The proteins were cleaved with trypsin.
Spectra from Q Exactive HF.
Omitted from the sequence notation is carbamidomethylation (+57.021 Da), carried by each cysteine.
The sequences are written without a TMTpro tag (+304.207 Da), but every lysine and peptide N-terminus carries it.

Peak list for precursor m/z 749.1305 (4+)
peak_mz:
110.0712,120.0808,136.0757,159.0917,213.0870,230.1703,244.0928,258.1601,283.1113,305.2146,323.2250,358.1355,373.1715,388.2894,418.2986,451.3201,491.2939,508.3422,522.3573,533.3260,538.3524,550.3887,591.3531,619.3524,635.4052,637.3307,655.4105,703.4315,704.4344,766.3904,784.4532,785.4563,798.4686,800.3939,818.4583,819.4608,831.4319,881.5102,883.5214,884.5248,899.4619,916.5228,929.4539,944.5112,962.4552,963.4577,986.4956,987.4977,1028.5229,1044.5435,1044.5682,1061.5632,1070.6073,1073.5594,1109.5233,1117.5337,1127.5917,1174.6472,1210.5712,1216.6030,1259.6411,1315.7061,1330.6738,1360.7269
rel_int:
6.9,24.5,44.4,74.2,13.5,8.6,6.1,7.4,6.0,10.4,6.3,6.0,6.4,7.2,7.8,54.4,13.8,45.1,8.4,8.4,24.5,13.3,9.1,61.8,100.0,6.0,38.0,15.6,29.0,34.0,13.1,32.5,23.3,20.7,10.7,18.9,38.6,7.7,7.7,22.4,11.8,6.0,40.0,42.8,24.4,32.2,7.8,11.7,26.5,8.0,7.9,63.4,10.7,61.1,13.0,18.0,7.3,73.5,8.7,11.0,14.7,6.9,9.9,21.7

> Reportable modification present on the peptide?
Yep: oxidation on M16.

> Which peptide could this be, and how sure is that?
WQPDIEWAEQFSGAVM[Oxidation]YPSK (confident, 99%)

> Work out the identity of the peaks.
{"y1": 451.3201, "y2": 538.3524, "y3": 635.4052, "y4": 798.4686, "y6": 1044.5682, "b1": 491.2939, "b2": 619.3524, "b4": 831.4319, "b5": 944.5112, "b6": 1073.5594, "b7": 1259.6411, "b8": 1330.6738, "y5-CH4SO": 881.5102, "a2": 591.3531, "a5": 916.5228, "internal-PD": 213.0870, "imm(F)": 120.0808, "imm(Y)": 136.0757, "imm(W)": 159.0917, "whole tag": 305.2146}

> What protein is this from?
NADH dehydrogenase [ubiquinone] iron-sulfur protein 2, mitochondrial (Ndufs2, Q641Y2), residues 37 to 56; the same sequence is also encoded elsewhere (other genes: 1).

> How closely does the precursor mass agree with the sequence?
That is an error of +0.1 ppm, since the calculated m/z is 749.1304.

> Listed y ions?
y1, y2, y3, y4 and y6.

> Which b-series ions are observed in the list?
b1, b2, b4, b5, b6, b7 and b8.